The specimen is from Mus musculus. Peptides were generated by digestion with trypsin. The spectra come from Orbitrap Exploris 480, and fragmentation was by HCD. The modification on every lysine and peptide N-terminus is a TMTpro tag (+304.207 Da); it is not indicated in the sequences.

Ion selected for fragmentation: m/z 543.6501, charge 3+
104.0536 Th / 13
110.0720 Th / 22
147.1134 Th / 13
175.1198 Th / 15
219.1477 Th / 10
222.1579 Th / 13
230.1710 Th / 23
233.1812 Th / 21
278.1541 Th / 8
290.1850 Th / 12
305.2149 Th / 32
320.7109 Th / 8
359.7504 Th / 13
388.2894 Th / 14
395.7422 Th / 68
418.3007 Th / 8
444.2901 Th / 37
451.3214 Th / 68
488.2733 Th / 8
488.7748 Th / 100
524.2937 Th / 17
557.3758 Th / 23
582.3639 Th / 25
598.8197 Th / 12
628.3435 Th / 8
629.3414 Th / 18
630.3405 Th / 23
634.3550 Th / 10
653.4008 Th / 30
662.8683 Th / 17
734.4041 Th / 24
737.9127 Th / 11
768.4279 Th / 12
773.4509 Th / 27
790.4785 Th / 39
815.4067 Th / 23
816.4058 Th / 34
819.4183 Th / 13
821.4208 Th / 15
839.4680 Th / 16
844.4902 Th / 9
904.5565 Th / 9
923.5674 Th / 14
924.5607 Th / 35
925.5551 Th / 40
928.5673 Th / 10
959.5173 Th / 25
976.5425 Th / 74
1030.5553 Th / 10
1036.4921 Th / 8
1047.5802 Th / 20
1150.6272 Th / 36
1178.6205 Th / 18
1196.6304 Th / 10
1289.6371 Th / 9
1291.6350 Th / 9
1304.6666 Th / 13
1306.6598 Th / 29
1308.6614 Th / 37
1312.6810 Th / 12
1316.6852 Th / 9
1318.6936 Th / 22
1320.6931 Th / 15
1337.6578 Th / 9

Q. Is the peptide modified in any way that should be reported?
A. No, there is none to report.

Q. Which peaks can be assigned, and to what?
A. y1 at 451.3214; y2 at 582.3639; y3 at 653.4008; y4 at 768.4279; y5 at 839.4680; b4 at 790.4785; b4(2+) at 395.7422; b6 at 976.5425; b6(2+) at 488.7748; b7 at 1047.5802; b7(2+) at 524.2937; b8 at 1178.6205; b2-17 at 557.3758; b4-17 at 773.4509; b5-17 at 844.4902; b6-17 at 959.5173; b7-17 at 1030.5553; a8 at 1150.6272; immonium M at 104.0536; intact tag at 305.2149

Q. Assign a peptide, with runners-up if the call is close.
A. RLTDADAMK
Confidence: 0.99

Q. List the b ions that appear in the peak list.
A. b4, b6, b7 and b8.